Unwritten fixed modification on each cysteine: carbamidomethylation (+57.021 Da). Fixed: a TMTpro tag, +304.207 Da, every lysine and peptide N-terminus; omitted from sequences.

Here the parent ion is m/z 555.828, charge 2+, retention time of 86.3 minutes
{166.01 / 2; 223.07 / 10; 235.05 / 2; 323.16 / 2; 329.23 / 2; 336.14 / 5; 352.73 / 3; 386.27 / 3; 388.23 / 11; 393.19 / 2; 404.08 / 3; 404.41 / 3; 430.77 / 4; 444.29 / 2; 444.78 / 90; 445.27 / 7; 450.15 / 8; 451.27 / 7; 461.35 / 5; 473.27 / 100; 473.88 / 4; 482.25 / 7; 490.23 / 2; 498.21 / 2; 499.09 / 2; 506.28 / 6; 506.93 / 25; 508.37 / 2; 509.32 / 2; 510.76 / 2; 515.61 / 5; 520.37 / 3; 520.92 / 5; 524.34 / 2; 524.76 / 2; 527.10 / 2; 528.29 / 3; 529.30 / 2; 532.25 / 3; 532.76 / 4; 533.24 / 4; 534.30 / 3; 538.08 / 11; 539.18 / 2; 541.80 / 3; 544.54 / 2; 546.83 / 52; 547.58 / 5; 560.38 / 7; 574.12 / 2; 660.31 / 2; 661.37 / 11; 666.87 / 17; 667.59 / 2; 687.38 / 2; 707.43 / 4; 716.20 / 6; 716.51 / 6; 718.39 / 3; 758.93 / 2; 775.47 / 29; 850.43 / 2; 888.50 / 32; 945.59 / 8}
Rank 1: VGVTGGLGF
How sure: 0.99
Calculated mass: 1109.6405 Da | Source protein: UDP-glucose 4-epimerase (KY5_0698, A0A291Q2K6) | Protein positions: 22-30 | Precursor neutral mass: 1109.641 Da
Fragment annotation:
  546.83 prec-H2O++
  888.50 b7
  775.47 b6
  661.37 b4
  223.07 y2
  450.15 y5
  945.59 b8
  560.38 b3
  336.14 y3
  461.35 b2
  533.24 y6-H2O
  707.43 y8
  718.39 b5
  532.25 a3
  393.19 y4
  166.01 y1

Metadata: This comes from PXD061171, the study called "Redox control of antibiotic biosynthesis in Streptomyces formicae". The sample was sourced from Streptomyces formicae. The sample: material: whole-cell biomass; medium: SFM agar; time: 5 days growth. The sample was digested using trypsin. Instrument used: Orbitrap Eclipse. Fragmentation used: CID. The fragment scans are low resolution (about ±0.5 m/z).